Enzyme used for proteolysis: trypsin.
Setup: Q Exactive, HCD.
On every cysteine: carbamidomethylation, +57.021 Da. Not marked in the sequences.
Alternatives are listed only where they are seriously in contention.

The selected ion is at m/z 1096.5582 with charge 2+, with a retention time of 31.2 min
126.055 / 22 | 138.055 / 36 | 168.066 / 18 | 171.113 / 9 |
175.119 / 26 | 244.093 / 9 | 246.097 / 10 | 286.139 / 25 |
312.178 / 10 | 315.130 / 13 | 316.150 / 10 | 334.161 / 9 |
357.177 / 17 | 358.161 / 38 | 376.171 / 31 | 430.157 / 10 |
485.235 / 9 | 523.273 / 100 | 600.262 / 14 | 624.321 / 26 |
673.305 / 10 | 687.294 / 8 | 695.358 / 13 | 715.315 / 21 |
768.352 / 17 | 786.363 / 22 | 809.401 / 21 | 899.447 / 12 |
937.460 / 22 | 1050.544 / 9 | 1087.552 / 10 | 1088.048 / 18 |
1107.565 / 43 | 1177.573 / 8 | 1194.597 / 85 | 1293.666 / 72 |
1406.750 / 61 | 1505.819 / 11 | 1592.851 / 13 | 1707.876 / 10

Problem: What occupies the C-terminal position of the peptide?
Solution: It is arginine (R).

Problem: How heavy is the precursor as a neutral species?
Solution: 2191.102 Da, i.e. (m/z − 1.00728) × 2.

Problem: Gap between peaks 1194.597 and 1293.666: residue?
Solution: The step is 99.069; valine (V) has residue mass 99.068 and matches it.

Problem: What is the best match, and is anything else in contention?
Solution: GLDAQDSVIVSGLQNATPNHR (very strong, 99%)

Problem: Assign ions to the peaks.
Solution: 175.12 [y1], 312.18 [y2], 523.27 [y4], 624.32 [y5], 695.36 [y6], 809.40 [y7], 937.46 [y8], 1050.54 [y9], 1107.57 [y10], 1194.60 [y11], 1293.67 [y12], 1406.75 [y13], 1505.82 [y14], 1592.85 [y15], 1707.88 [y16], 171.11 [b2], 286.14 [b3], 357.18 [b4], 485.24 [b5], 600.26 [b6], 687.29 [b7], 786.36 [b8], 899.45 [b9], 1177.57 [y11-NH3], 768.35 [b8-H2O], 1087.55 [prec-H2O 2+], 1088.05 [prec-NH3 2+], 244.09 [int(QD)], 315.13 [int(DAQ)], 430.16 [int(DAQD)]

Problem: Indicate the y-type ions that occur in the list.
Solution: y1, y2, y4, y5, y6, y7, y8, y9, y10, y11, y12, y13, y14, y15 and y16.

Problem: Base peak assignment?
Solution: The signal at m/z 523.273 is annotated y4: the last 4 residues (PNHR), charge 1+.

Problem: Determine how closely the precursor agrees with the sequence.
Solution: theoretical_mz=1096.5564; error=+1.7 ppm.